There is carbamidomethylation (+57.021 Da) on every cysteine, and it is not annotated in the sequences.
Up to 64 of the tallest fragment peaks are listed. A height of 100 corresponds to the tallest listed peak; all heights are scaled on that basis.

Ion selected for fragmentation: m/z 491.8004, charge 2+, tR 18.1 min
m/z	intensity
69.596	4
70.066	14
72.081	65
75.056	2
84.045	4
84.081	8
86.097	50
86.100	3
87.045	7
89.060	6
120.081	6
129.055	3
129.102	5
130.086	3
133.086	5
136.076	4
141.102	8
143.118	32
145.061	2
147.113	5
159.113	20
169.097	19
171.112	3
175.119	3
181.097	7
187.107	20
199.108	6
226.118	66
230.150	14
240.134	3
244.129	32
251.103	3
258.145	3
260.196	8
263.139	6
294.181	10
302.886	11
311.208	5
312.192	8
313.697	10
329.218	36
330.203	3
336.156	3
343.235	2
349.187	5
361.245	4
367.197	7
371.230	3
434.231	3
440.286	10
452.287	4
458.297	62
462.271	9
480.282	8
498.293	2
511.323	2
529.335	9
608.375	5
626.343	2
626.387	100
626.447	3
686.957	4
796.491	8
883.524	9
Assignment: VSGIPAPTLK
Probability: 99%
Calculated mass: 981.5859 Da; Mass error: +0.4 ppm; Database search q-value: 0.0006; Taxon: Mus musculus; Precursor neutral mass: 981.586 Da; Residues whose order the peaks leave open: none
Annotated peaks: 147.113 = y1 +K, 260.196 = y2 +L, 361.245 = y3 +T, 458.297 = y4 +P, 529.335 = y5 +A, 626.387 = y6 +P, 313.697 = y6(2+), 796.491 = y8 +GI, 883.524 = y9 +S, 187.107 = b2 +VS, 244.129 = b3 +G, 129.102 = y1-H2O, 130.086 = y1-NH3, 343.235 = y3-H2O, 440.286 = y4-H2O, 511.323 = y5-H2O, 608.375 = y6-H2O, 169.097 = b2-H2O, 226.118 = b3-H2O, 159.113 = a2, 143.118 = int. GI-CO, 145.061 = int. SG, 171.112 = int. GI, 181.097 = int. PT-H2O, 199.108 = int. PT, 240.134 = int. SGI-H2O, 258.145 = int. SGI, 294.181 = int. PTL-H2O, 312.192 = int. PTL, 367.197 = int. PAPT, 480.282 = int. PAPTL, 70.066 = immonium P, 72.081 = immonium V, 84.081 = immonium K-NH3, 86.097 = immonium L/I

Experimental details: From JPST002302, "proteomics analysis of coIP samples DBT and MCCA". The sample analysed here came from Mus musculus. Conditions of this sample: treatment: IgG control pull-down. The peptides result from digestion with trypsin. Precursors were fragmented using HCD; instrument: Q Exactive.